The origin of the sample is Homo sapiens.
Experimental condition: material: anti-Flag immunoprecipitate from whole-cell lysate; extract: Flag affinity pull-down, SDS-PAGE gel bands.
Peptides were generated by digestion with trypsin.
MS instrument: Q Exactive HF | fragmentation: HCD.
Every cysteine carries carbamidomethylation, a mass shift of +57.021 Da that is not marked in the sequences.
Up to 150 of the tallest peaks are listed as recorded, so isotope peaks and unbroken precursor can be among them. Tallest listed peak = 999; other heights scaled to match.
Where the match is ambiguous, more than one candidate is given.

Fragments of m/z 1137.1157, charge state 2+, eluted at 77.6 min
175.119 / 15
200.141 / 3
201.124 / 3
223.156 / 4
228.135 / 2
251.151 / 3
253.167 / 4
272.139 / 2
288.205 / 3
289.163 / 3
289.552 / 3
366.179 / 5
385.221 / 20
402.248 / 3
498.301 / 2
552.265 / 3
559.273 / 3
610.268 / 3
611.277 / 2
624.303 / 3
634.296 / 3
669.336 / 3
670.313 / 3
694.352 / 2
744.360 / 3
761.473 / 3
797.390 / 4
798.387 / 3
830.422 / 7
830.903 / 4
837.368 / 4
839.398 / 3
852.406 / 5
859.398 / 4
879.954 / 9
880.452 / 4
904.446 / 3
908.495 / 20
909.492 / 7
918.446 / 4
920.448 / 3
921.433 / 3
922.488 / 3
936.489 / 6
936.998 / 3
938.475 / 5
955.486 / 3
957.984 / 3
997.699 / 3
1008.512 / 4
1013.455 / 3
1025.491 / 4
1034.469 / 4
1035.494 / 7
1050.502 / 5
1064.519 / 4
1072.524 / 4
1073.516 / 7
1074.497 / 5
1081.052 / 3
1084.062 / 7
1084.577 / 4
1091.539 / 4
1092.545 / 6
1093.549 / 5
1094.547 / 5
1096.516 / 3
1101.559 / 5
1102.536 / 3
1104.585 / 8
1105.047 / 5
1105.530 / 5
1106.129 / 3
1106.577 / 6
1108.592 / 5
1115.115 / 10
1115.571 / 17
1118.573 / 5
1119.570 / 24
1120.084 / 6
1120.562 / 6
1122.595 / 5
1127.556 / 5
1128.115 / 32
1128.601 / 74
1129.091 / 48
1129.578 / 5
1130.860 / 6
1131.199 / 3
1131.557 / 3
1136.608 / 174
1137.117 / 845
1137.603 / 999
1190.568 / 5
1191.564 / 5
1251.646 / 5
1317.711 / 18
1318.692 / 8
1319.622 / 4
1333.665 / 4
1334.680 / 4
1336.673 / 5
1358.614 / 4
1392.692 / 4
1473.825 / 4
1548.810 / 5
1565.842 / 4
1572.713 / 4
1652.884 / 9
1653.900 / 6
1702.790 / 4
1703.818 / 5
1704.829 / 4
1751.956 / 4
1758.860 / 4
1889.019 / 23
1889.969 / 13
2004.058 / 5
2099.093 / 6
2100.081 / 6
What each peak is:
ion	m/z
y1	175.119
y2	289.163
y3	402.248
y6	761.473
y14	1565.842
y15	1652.884
y16	1751.956
y17	1889.019
y18	2004.058
b3	385.221
b12	1251.646
b15(2+)	830.422
b16(2+)	879.954
b17(2+)	936.489
b19	2099.093
y2-17	272.139
y4-17	498.301
y14-17	1548.810
b2-17	253.167
parent-18(2+)	1128.115
parent-17(2+)	1128.601
parent(2+)	1137.117
b16(2+) 13C	880.452
b17(2+) 13C	936.998
y15 13C	1653.900
b19 13C	2100.081
Potential peptides:
* IRDHVSGVTGQTFNFVLINR | 99%
Modifications: none
Chemical formula: C101H161N31O29
Theoretical neutral mass: 2272.2076 Da
Precursor error: +4.0 ppm
Backbone bonds with an ion: 12 of 19
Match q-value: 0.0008
Protein: DNA oxidative demethylase ALKBH2 (ALKBH2, Q6NS38)
Observed mass: 2272.217 Da